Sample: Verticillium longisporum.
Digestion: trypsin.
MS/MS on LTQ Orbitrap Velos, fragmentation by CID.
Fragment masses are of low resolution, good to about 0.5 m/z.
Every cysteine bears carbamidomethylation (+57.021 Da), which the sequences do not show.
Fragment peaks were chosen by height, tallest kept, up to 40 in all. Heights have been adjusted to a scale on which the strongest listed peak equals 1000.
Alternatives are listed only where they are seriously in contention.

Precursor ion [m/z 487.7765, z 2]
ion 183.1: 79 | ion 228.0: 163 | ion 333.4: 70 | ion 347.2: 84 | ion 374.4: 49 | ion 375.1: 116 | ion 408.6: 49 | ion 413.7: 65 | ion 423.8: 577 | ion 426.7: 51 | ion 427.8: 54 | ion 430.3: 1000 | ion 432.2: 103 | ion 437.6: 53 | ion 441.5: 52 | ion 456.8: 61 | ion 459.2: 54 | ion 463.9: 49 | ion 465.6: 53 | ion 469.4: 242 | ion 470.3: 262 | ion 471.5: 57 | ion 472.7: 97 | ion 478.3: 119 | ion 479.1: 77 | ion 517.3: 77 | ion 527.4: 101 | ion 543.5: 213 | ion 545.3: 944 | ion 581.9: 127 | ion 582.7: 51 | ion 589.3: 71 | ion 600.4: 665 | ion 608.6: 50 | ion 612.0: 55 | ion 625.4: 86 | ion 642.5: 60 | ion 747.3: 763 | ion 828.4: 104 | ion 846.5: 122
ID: GAVFGIPWK
Probability: 0.99
Mods: none
Chemical formula: C49H71N11O10
Monoisotopic mass: 973.5385 Da
Mass error: -0.1 ppm
Bonds covered: 7 of 8
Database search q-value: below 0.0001
Neutral mass: 973.538 Da
Ion assignments:
ion 183.1: 79 = none | ion 228.0: 163 = b3 | ion 333.4: 70 = none | ion 347.2: 84 = a4 | ion 374.4: 49 = none | ion 375.1: 116 = b4 | ion 408.6: 49 = none | ion 413.7: 65 = none | ion 423.8: 577 = y7^2 | ion 426.7: 51 = none | ion 427.8: 54 = none | ion 430.3: 1000 = y3 | ion 432.2: 103 = b5 | ion 437.6: 53 = none | ion 441.5: 52 = none | ion 456.8: 61 = none | ion 459.2: 54 = y8^2 | ion 463.9: 49 = none | ion 465.6: 53 = none | ion 469.4: 242 = none | ion 470.3: 262 = none | ion 471.5: 57 = none | ion 472.7: 97 = none | ion 478.3: 119 = none | ion 479.1: 77 = none | ion 517.3: 77 = a6 | ion 527.4: 101 = none | ion 543.5: 213 = y4 | ion 545.3: 944 = b6 | ion 581.9: 127 = none | ion 582.7: 51 = none | ion 589.3: 71 = none | ion 600.4: 665 = y5 | ion 608.6: 50 = none | ion 612.0: 55 = none | ion 625.4: 86 = none | ion 642.5: 60 = none | ion 747.3: 763 = y6 | ion 828.4: 104 = b8 | ion 846.5: 122 = y7